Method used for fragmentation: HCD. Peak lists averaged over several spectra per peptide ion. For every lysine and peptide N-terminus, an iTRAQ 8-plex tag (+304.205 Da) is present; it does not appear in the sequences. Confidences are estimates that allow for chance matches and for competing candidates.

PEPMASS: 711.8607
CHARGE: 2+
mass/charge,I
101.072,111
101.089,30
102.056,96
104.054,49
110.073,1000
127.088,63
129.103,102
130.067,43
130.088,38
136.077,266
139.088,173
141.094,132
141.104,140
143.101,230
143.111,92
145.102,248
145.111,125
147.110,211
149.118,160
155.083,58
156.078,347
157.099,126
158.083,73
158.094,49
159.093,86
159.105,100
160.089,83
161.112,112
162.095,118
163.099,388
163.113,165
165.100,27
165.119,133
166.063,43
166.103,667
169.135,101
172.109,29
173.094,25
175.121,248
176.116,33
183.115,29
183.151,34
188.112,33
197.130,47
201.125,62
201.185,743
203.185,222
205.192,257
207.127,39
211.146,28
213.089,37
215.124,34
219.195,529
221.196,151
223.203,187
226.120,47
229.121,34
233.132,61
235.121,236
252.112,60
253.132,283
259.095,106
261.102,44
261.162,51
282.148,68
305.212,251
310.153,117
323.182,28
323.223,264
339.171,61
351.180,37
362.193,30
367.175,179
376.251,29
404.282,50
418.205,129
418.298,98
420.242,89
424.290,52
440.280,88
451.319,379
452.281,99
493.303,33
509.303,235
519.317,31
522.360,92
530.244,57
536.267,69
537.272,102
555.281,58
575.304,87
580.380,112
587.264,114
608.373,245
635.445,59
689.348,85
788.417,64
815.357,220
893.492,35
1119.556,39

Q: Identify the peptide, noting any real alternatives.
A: FGVPMGYGGPH (99%)

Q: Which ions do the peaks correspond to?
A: [(156.078, "y1"), (253.132, "y2"), (310.153, "y3"), (367.175, "y4"), (530.244, "y5"), (587.264, "y6"), (815.357, "y8"), (452.281, "b1"), (509.303, "b2"), (608.373, "b3"), (893.492, "b6"), (235.121, "y2-H2O"), (424.290, "a1"), (580.380, "a3"), (104.054, "Imm-M"), (110.073, "Imm-H"), (136.077, "Imm-Y"), (305.212, "tag ion")]